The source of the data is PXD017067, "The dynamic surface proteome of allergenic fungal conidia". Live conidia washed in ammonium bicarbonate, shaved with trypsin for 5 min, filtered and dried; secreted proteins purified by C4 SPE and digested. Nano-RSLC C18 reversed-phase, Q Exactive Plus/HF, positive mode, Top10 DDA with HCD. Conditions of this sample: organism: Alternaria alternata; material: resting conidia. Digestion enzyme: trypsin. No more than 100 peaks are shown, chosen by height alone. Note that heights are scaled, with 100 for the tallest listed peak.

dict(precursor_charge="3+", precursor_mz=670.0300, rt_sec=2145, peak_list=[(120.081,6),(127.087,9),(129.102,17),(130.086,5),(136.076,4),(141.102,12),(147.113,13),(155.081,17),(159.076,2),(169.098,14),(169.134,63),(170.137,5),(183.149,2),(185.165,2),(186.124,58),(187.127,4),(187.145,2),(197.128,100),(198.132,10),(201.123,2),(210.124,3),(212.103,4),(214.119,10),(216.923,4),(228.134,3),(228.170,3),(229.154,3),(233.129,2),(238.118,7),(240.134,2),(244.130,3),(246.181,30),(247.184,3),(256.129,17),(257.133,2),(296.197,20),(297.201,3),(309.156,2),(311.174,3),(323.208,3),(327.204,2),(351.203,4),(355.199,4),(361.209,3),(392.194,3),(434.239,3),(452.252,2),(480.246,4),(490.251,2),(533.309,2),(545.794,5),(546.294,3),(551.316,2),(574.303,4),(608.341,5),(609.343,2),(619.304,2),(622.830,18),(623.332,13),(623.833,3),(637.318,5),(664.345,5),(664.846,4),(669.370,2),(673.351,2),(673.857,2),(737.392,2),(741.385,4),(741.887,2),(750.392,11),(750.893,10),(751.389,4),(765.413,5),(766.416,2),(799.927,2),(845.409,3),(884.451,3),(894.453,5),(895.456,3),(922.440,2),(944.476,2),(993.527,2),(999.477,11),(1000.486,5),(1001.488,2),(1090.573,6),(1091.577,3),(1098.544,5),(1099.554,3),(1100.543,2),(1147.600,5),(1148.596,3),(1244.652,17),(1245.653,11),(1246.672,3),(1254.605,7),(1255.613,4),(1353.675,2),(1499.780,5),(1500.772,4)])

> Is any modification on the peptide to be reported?
The answer is no.

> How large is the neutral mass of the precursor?
Result 2007.068 Da; calc: (m/z − 1.00728) × 3.

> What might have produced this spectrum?
NVPVVPGTPGPVEKFEDVK (confident, 99%)

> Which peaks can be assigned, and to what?
| m/z | ion |
|---|---|
| 120.081 | F immonium |
| 129.102 | y1-H2O |
| 130.086 | y1-NH3 |
| 147.113 | y1 |
| 186.124 | a2 |
| 187.127 | a2 iso1 |
| 214.119 | b2 |
| 228.170 | y2-H2O |
| 229.154 | y2-NH3 |
| 238.118 | int. PGT-H2O |
| 246.181 | y2 |
| 247.184 | y2 iso1 |
| 256.129 | int. PGT |
| 257.133 | int. PGT iso1 |
| 296.197 | int. VPV |
| 297.201 | int. VPV iso1 |
| 311.174 | b3 |
| 351.203 | int. PGPV |
| 355.199 | int. VPGT |
| 361.209 | y3 |
| 480.246 | int. PGPVE |
| 490.251 | y4 |
| 545.794 | y9²⁺ |
| 546.294 | y9²⁺ iso1 |
| 551.316 | int. PVVPGT |
| 574.303 | y10²⁺ |
| 608.341 | int. PGPVEK |
| 609.343 | int. PGPVEK iso1 |
| 619.304 | y5-H2O |
| 622.830 | y11²⁺ |
| 623.332 | y11²⁺ iso1 |
| 623.833 | y11²⁺ iso2 |
| 637.318 | y5 |
| 673.351 | y12²⁺ |
| 673.857 | y12²⁺ iso1 |
| 741.385 | y14-H2O²⁺ |
| 741.887 | y14-H2O²⁺ iso1 |
| 750.392 | y14²⁺ |
| 750.893 | y14²⁺ iso1 |
| 751.389 | y14²⁺ iso2 |
| 765.413 | y6 |
| 766.416 | y6 iso1 |
| 799.927 | y15²⁺ |
| 894.453 | y7 |
| 895.456 | y7 iso1 |
| 993.527 | y8 |
| 1090.573 | y9 |
| 1091.577 | y9 iso1 |
| 1147.600 | y10 |
| 1148.596 | y10 iso1 |
| 1244.652 | y11 |
| 1245.653 | y11 iso1 |
| 1499.780 | y14 |
| 1500.772 | y14 iso1 |